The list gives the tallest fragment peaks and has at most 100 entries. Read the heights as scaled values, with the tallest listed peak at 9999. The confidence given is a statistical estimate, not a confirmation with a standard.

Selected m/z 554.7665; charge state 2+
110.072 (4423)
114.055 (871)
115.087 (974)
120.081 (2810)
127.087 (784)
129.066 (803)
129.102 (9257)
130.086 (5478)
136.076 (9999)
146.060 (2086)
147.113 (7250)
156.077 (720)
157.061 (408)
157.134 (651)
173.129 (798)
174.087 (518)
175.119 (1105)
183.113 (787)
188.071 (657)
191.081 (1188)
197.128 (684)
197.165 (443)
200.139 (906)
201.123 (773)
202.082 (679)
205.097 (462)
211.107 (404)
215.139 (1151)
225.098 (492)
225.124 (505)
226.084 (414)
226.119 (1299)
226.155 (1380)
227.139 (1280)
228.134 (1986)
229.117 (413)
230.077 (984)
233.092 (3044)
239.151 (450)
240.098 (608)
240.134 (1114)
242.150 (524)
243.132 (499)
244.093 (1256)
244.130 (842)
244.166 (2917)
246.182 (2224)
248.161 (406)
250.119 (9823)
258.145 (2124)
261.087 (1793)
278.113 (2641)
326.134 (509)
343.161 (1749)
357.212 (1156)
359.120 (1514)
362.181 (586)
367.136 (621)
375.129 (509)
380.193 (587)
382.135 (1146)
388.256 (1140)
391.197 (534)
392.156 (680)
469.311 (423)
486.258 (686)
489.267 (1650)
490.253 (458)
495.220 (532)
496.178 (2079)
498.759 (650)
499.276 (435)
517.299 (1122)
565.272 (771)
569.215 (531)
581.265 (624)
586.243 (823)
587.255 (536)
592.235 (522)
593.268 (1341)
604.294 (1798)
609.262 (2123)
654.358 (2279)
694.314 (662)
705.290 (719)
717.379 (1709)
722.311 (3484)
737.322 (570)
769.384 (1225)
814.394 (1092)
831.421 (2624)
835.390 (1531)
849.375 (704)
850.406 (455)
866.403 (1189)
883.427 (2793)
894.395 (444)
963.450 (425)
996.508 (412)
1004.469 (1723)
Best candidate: NYNLDNEVK
ID confidence: high, 99%
Theoretical neutral mass: 1107.5197 Da | Matched intensity: 43% | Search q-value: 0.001 | Neutral mass: 1107.518 Da | Residues the ladder does not order: N1-Y2, N6-E7
Fragment annotation:
| m/z | ion |
|---|---|
| 129.10 | y1-H2O |
| 130.09 | y1-NH3 |
| 136.08 | Y immonium |
| 147.11 | y1 |
| 246.18 | y2 |
| 250.12 | a2 |
| 261.09 | b2-NH3 |
| 278.11 | b2 |
| 343.16 | int(NLD) |
| 357.21 | y3-H2O |
| 359.12 | int(DNE) |
| 375.13 | b3-NH3 |
| 391.20 | int(YNL) |
| 392.16 | b3 |
| 489.27 | y4 |
| 604.29 | y5 |
| 717.38 | y6 |
| 814.39 | y7-NH3 |
| 831.42 | y7 |

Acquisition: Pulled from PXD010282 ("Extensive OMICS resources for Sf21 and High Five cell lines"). Species in the dataset: Spodoptera frugiperda and Trichoplusia ni. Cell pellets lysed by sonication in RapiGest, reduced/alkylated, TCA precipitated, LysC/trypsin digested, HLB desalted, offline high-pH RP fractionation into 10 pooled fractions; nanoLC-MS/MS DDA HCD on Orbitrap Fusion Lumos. Sample details: strain: Sf21; material: cells; extract: tryptic peptides, high pH reversed-phase prefractionated; method: MaxQuant Andromeda peak list, HCD FTMS. The digest was prepared with trypsin. Multiply charged fragments may be listed at their singly charged m/z, since the data were charge-deconvoluted.